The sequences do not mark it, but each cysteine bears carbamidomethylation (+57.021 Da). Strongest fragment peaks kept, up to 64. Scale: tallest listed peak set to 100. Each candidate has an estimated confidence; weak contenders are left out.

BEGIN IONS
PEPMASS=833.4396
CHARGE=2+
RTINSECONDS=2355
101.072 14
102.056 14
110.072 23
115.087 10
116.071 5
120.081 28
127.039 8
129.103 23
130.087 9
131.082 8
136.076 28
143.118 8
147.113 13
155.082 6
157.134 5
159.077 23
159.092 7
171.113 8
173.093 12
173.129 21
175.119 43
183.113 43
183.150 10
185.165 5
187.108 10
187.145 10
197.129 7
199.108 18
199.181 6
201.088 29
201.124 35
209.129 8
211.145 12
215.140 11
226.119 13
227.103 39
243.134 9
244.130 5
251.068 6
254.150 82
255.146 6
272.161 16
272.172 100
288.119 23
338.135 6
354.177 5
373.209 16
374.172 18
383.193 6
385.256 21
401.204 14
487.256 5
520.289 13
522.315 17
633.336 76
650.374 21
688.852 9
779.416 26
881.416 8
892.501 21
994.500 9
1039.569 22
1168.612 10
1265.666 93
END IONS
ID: LSAEPEFLEQHIPR
ID confidence: secure, 99%
Modified residues: none
Calculated mass: 1664.8522 Da
Intensity explained: 81%
Cleavages seen: 12 of 13
Neutral mass: 1664.865 Da
Stretches of unproven order: L1-S2
Fragment annotation: 175.12 (y1) | 272.17 (y2) | 385.26 (y3) | 522.32 (y4) | 650.37 (y5) | 779.42 (y6) | 892.50 (y7) | 1039.57 (y8) | 520.29 (y8++) | 1168.61 (y9) | 1265.67 (y10) | 633.34 (y10++) | 201.12 (b2) | 272.16 (b3) | 401.20 (b4) | 255.15 (y2-NH3) | 183.11 (b2-H2O) | 254.15 (b3-H2O) | 383.19 (b4-H2O) | 688.85 (b12-H2O++) | 173.13 (a2) | 373.21 (a4) | 131.08 (internal SA-CO) | 159.08 (internal SA) | 173.09 (internal AE-CO) | 183.15 (internal IP-CO) | 199.11 (internal EP-CO) | 201.09 (internal AE) | 211.15 (internal IP) | 215.14 (internal LE-CO) | 227.10 (internal EP) | 243.13 (internal LE) | 288.12 (internal SAE) | 374.17 (internal PEF) | 487.26 (internal PEFL) | 101.07 (Q immonium) | 102.06 (E immonium) | 110.07 (H immonium) | 120.08 (F immonium)

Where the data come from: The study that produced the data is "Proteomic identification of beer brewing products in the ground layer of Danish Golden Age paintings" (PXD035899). Recorded for this sample: material: painting ground layer (canvas). Proteins were proteolysed with trypsin. Data were collected with HCD fragmentation on Q Exactive HF.